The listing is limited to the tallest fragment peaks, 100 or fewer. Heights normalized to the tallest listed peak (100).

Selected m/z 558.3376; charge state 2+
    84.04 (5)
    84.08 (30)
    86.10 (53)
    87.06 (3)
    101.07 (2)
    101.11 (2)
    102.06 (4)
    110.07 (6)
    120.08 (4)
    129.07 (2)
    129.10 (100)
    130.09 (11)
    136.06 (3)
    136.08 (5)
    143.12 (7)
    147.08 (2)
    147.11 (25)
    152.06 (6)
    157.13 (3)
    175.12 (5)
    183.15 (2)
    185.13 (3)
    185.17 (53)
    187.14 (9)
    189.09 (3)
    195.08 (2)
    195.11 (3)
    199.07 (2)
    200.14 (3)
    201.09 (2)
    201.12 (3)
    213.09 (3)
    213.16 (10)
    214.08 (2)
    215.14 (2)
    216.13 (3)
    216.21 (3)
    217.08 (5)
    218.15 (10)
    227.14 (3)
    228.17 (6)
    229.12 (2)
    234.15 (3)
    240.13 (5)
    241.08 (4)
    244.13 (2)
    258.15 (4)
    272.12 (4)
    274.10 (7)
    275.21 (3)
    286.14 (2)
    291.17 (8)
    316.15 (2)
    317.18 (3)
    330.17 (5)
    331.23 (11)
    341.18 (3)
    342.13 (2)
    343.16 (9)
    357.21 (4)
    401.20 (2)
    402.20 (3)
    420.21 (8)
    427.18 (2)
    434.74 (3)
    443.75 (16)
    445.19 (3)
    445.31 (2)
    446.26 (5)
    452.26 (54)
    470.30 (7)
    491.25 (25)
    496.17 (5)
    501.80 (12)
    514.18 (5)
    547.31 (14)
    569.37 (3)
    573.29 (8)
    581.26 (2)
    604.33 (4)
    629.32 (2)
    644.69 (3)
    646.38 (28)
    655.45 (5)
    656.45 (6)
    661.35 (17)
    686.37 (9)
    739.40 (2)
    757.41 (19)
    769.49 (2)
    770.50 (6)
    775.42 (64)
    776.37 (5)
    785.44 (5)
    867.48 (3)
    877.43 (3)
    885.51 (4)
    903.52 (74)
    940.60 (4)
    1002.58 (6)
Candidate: KN[Deamidated]LLEELKK [99%]
Modifications: deamidation on N2; Elemental formula: C50H90N12O16; Calculated monoisotopic mass: 1114.6598 Da; Error: +0.8 ppm
Peak annotations:
129.10 → y1-H2O
86.10 → Imm-L/I
84.08 → Imm-K-NH3
646.38 → y5
147.11 → y1
130.09 → y1-NH3
291.17 → b5-H2O^2
470.30 → b4
84.04 → Imm-E-H2O
102.06 → Imm-E
357.21 → b3
275.21 → y2
227.14 → b4-NH3^2
216.13 → a2
101.11 → a1
244.13 → b2

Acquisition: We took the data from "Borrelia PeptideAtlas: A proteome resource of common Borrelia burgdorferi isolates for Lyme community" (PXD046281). This one is from Borreliella burgdorferi. Recorded for this sample: run type: fraction series; strain: B31-5A4; extract: total proteome, high pH reversed-phase fractionation; fraction: fraction 4.